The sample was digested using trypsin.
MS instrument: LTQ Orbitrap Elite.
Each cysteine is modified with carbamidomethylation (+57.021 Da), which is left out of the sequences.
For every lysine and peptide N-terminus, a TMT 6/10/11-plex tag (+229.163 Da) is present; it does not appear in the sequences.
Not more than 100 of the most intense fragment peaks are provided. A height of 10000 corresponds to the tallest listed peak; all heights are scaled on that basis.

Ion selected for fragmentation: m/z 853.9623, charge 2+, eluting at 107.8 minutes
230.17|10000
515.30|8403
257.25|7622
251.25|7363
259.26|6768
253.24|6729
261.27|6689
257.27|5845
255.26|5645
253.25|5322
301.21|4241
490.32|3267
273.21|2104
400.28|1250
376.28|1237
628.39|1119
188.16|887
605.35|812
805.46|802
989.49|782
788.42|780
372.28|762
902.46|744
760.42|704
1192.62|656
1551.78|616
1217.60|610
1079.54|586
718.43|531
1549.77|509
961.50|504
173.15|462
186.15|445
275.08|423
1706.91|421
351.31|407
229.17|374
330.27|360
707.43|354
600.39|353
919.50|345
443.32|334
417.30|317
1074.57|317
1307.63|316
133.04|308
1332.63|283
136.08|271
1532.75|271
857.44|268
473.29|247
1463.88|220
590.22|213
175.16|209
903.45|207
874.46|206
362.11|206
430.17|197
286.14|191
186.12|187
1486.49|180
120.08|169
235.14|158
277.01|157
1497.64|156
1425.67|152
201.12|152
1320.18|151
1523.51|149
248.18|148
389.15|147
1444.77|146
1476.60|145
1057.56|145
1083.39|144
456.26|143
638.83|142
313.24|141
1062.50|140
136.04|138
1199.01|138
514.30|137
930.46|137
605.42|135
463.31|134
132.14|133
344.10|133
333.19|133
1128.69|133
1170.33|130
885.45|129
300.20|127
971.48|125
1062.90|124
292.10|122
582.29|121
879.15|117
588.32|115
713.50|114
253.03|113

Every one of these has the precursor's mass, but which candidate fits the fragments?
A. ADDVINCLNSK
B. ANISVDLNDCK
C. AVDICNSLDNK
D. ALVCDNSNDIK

C
b and y ions with a match: 3 for A, 2 for B, 16 for C and 8 for D.

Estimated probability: 99%
Peak assignments: 376.28 y1 +K, 490.32 y2 +N, 605.35 y3 +D, 718.43 y4 +L, 805.46 y5 +S, 919.50 y6 +N, 1079.54 y7 +C, 1192.62 y8 +I, 301.21 b1 +A, 400.28 b2 +V, 515.30 b3 +D, 628.39 b4 +I, 788.42 b5 +C, 902.46 b6 +N, 989.49 b7 +S, 1217.60 b9 +LD, 473.29 y2-NH3, 588.32 y3-NH3, 1062.50 y7-NH3, 971.48 b7-H2O, 273.21 a1, 372.28 a2, 600.39 a4, 760.42 a5, 961.50 a7, 1706.91 p, 344.10 int. CNS-H2O, 362.11 int. CNS, 389.15 int. DIC, 133.04 imm(C(cam)), 230.17 cleaved tag